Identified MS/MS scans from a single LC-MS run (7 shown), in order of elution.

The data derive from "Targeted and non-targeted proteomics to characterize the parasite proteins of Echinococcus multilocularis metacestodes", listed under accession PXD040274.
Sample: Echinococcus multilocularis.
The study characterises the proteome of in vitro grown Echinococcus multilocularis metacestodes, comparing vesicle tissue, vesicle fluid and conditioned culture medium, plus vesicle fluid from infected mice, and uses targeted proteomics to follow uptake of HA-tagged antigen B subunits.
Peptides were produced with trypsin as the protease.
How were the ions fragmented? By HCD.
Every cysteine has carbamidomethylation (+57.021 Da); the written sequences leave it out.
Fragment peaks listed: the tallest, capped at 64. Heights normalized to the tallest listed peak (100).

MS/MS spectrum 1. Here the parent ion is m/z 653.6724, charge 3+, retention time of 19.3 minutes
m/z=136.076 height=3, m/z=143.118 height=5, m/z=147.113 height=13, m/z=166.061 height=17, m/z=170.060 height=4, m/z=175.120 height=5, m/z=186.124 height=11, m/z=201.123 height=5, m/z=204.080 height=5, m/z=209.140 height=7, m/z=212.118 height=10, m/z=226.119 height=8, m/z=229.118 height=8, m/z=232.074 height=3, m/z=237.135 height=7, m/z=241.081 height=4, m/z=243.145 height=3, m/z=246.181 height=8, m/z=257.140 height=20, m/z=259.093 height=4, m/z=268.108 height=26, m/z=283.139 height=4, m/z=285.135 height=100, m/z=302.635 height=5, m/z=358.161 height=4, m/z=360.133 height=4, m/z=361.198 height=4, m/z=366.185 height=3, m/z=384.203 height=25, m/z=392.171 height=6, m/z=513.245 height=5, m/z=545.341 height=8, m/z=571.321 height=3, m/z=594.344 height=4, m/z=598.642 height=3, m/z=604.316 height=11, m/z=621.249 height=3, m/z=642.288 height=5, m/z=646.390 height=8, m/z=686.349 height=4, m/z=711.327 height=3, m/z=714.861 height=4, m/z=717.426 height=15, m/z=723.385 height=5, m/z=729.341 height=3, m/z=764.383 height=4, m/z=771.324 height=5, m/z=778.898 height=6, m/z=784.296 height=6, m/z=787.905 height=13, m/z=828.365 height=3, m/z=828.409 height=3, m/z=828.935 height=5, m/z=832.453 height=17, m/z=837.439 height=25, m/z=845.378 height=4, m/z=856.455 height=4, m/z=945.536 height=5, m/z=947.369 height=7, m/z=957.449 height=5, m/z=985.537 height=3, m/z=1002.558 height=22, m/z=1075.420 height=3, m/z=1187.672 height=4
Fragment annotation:
y1	147.11
internal GK	186.12
internal VE-CO	201.12
internal HV-CO	209.14
internal VE	229.12
internal HV	237.14
internal EE-H2O	241.08
internal NK	243.15
y2	246.18
a2	257.14
internal EE	259.09
b2	285.14
internal VEE	358.16
b3	384.20
b4	513.25
y5	545.34
y12++	594.34
y17+++	604.32
b5	642.29
y6	646.39
y7	717.43
y14++	723.39
b6	771.32
y15-H2O++	778.90
y15++	787.91
y8	832.45
y16++	837.44
y9	945.54
y10-NH3	985.54
y10	1002.56
y12	1187.67
Sequence: FHVEEEGKGLDATGNKVK at M+1
P(correct): 0.99
Modified residues: none

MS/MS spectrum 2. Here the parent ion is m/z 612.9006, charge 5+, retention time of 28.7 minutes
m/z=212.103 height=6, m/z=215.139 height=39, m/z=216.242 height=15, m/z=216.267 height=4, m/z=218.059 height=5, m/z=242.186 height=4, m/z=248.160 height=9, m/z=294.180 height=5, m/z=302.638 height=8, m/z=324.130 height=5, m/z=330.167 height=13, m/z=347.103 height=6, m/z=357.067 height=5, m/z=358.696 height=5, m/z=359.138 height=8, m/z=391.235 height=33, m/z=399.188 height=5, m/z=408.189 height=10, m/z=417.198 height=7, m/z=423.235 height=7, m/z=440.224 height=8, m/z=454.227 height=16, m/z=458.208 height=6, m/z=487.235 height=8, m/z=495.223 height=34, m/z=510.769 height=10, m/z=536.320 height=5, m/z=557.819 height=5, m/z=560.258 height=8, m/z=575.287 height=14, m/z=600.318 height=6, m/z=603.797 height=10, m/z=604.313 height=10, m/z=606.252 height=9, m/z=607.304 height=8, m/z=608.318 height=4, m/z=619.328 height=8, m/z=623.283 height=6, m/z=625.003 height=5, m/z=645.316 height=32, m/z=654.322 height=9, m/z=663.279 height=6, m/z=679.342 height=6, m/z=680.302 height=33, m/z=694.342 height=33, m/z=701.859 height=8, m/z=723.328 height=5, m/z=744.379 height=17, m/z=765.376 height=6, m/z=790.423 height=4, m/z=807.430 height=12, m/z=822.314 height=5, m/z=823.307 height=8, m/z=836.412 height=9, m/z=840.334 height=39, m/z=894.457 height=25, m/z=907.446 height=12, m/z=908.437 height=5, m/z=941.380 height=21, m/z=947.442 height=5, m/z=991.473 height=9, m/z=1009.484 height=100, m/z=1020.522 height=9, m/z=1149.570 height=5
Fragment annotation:
internal PN	212.10
internal TL	215.14
internal CG	218.06
internal LK	242.19
y2	248.16
internal ADH	324.13
internal PNM[Oxidation]	359.14
y3	408.19
b8++	454.23
internal PNM[Oxidation]V	458.21
internal KPNM[Oxidation]	487.24
y4	495.22
b9++	510.77
b10++	575.29
b11++	603.80
y5-NH3	606.25
y5	623.28
b17+++	625.00
b6	645.32
b12++	654.32
y6-NH3	663.28
y6	680.30
b13-H2O++	701.86
b7	744.38
y7-H2O	822.31
y7-NH3	823.31
y7	840.33
b8	907.45
y8	941.38
y17-NH3++	947.44
b9	1020.52
b10	1149.57
Sequence: ALADHHVYLEGTLLKPNM[Oxidation]VTCGQSCTK at M+1
P(correct): 0.90
Lower-ranked matches: ALADHHVYLEGTLLKPN[Deamidated]M[Oxidation]VTCGQSCTK [0.05]
Modified residues: oxidation on M18

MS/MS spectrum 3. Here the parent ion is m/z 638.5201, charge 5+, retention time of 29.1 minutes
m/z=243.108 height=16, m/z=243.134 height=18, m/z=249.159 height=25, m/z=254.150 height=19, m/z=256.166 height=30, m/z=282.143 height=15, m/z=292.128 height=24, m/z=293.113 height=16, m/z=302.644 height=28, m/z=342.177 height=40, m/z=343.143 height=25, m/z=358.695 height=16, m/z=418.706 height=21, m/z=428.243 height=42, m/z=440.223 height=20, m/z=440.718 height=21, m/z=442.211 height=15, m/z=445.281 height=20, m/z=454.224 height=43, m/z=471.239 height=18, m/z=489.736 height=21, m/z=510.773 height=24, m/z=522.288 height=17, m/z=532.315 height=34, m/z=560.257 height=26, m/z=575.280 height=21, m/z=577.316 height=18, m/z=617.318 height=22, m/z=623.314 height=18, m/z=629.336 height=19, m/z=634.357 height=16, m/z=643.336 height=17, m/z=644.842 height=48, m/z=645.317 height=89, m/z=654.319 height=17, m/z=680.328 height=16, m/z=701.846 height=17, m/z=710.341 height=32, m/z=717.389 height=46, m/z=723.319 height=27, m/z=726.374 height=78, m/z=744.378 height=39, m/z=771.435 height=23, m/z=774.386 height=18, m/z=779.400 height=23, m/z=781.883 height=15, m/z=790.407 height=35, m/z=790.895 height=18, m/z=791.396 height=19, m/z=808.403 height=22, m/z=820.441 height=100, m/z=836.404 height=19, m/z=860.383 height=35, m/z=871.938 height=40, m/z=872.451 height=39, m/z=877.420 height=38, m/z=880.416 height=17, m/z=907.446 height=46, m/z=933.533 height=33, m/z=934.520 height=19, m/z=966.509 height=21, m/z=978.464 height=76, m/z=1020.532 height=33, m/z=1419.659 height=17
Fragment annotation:
b3	256.17
b8++	454.22
b9++	510.77
b10++	575.28
a6	617.32
y5	623.31
b6	645.32
b12++	654.32
y18+++	680.33
b13-H2O++	701.85
b7-H2O	726.37
b7	744.38
y7	808.40
b8	907.45
b9	1020.53
Sequence: ALADHHVYLEGTLLKPNM[Oxidation]VTCGQSCTKK at M+1
P(correct): 0.85
Modified residues: oxidation on M18

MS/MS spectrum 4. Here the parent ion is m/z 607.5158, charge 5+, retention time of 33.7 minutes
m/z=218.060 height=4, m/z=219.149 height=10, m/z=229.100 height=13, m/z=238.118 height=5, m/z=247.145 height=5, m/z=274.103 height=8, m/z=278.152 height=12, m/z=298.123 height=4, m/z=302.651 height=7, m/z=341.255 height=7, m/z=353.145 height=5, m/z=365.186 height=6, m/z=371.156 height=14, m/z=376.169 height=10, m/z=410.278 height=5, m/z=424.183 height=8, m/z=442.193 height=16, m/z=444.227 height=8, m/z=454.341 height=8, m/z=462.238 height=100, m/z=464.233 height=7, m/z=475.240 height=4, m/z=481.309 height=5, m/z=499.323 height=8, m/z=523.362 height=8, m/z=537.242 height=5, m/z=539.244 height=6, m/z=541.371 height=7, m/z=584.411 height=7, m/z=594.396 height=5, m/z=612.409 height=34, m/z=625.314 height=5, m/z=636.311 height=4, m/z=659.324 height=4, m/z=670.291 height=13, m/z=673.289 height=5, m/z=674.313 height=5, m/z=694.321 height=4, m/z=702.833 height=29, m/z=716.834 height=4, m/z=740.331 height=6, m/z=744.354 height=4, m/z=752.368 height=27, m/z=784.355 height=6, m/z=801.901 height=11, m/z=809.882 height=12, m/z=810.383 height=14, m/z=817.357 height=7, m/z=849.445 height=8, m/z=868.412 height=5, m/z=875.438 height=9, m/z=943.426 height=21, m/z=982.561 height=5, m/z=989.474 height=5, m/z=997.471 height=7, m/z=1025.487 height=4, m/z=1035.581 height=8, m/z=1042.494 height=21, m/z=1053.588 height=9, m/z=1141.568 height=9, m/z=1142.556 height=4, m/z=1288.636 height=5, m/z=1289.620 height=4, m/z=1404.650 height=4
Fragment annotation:
internal FV-CO	219.15
internal PM	229.10
internal FV	247.15
internal SAD	274.10
y2	278.15
b3	341.26
y3	365.19
internal PSAD	371.16
internal PMF	376.17
internal PSADA	442.19
y4-H2O	444.23
b4	454.34
y4	462.24
internal PMFV	475.24
b5-H2O	523.36
internal PSADAP	539.24
b5	541.37
a6	584.41
b6-H2O	594.40
b6	612.41
y11++	674.31
y12-NH3++	694.32
y12++	702.83
y6	740.33
y13++	752.37
y14++	801.90
y7	868.41
y15++	875.44
b10	982.56
y17++	989.47
y8	997.47
b11-H2O	1035.58
b11	1053.59
y12	1404.65
Sequence: KVIISAPSADAPMFVVGVNHEKYDPSMK at M+3
P(correct): 0.99
Modified residues: none

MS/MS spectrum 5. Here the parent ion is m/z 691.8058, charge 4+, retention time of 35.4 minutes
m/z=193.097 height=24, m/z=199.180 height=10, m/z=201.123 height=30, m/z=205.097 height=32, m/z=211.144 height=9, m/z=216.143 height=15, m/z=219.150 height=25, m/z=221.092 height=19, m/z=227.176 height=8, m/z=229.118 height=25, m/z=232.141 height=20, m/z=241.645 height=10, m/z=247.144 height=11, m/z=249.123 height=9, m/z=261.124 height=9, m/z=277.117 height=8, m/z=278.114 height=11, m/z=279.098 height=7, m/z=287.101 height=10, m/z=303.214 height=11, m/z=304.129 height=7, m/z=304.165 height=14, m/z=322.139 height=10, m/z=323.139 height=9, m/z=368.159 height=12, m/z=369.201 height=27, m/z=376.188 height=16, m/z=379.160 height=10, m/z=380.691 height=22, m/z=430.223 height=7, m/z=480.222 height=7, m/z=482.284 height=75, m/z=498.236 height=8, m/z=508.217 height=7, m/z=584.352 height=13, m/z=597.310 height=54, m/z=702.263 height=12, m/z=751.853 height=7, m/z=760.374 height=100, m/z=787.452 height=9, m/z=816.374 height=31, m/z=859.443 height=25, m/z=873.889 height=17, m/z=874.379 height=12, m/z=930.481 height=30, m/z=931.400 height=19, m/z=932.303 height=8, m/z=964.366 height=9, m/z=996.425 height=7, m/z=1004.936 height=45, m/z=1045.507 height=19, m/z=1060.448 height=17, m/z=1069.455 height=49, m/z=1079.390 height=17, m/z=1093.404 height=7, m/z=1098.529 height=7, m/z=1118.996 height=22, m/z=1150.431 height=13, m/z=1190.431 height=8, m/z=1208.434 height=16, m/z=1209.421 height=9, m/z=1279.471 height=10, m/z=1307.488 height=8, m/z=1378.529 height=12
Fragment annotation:
internal GY-CO	193.10
internal VE-CO	201.12
internal GF	205.10
internal FV-CO	219.15
internal GY	221.09
internal VE	229.12
y2	232.14
y4++	241.65
internal FV	247.14
internal EF-CO	249.12
internal EF	277.12
internal GYG	278.11
internal YD	279.10
b3-H2O	304.13
internal GFV	304.17
b3	322.14
internal YGF	368.16
y3	369.20
internal FVE	376.19
b4	379.16
y6++	380.69
y7++	430.22
y4	482.28
b5-H2O	508.22
y5	597.31
y13++	751.85
y6	760.37
y14++	816.37
y7	859.44
y15++	873.89
y8	930.48
y16++	931.40
y17-NH3++	996.43
y17++	1004.94
y9	1045.51
y18-H2O++	1060.45
y18++	1069.46
y19++	1119.00
Sequence: TGYGFVEFDDERDADDAVYDLHGR at M+2
P(correct): 0.99
Modified residues: none

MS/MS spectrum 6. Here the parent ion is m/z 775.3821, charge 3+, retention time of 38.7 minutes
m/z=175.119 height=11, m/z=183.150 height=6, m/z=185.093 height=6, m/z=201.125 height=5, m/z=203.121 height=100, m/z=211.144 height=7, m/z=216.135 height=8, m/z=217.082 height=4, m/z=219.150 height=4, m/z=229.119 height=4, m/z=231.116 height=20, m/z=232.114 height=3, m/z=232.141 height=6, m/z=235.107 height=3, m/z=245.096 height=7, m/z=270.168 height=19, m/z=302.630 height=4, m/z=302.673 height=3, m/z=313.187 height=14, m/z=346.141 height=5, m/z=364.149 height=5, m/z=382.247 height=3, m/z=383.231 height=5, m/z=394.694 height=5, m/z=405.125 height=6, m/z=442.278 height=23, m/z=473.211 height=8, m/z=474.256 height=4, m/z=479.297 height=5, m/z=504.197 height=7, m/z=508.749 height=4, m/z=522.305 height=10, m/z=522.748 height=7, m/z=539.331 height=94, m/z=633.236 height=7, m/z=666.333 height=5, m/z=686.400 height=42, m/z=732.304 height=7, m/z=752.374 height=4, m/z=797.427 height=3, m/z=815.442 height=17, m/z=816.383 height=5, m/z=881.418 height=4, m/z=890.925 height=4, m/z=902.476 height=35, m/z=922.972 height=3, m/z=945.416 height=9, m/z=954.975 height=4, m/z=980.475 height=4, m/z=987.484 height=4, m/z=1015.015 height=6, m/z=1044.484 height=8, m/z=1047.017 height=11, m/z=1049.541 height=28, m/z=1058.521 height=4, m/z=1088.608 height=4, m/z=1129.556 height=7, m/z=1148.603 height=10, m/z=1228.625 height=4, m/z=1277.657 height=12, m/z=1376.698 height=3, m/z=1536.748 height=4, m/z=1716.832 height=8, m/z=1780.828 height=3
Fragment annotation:
y1	175.12
internal PL-CO	183.15
internal PS	185.09
internal VE-CO	201.13
a2	203.12
internal PL	211.14
internal SK	216.14
internal SE	217.08
internal VE	229.12
b2	231.12
y2	232.14
internal FS	235.11
internal PM[Oxidation]	245.10
y5++	270.17
internal PSK	313.19
internal FSE-H2O	346.14
internal FSE	364.15
internal PM[Oxidation]C	405.13
y4	442.28
internal PM[Oxidation]CV	504.20
y5-NH3	522.31
y5	539.33
internal PM[Oxidation]CVE	633.24
y6	686.40
internal PM[Oxidation]CVEV	732.30
y7-H2O	797.43
y7	815.44
y15++	890.93
y8	902.48
y16-CH4SO++	922.97
y16++	954.98
y18-CH4SO++	1015.02
y18++	1047.02
y9	1049.54
y10	1148.60
y11	1277.66
y13	1536.75
y15-CH4SO	1716.83
y15	1780.83
Sequence: MVPSKPM[Oxidation]CVEVFSEFPPLGR at M+1
P(correct): 0.99
Modified residues: oxidation on M7

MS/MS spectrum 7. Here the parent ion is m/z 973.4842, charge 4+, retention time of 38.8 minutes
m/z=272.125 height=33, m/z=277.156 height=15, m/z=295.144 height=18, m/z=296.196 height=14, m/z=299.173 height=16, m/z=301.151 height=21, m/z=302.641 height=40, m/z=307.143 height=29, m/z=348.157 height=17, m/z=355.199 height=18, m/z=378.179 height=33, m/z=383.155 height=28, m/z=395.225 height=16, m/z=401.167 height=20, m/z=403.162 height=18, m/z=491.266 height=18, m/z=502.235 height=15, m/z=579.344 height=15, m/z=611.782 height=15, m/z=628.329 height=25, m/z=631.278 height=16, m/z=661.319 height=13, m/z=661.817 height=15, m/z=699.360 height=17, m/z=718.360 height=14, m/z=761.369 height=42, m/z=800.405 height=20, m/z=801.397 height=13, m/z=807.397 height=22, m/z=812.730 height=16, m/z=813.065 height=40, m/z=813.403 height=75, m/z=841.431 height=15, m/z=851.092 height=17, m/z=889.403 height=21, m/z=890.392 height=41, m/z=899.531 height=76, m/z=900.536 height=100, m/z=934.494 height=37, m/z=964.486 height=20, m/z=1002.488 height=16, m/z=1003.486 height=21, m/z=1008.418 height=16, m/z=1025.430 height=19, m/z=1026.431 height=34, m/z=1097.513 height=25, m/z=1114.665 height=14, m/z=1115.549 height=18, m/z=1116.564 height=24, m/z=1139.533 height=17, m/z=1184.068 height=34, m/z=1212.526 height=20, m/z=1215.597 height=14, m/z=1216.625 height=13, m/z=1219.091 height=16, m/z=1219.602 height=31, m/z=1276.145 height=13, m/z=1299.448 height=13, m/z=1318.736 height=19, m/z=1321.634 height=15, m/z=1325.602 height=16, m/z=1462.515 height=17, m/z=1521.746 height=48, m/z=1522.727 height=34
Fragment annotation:
b3	272.13
internal AQV	299.17
internal TAQ	301.15
y2	307.14
internal AEF	348.16
y3	378.18
b4-H2O	383.16
b4	401.17
y4	491.27
y5	628.33
b6-H2O	631.28
y6	699.36
y13++	761.37
y7	800.41
y9	1097.51
y22++	1184.07
y10	1212.53
y11	1325.60
y13	1521.75
Sequence: EAAEFTAQVIVLNHPGEIGAGYTPVLDCHTAHIACK at M+1
P(correct): 0.85
Modified residues: only the fixed ones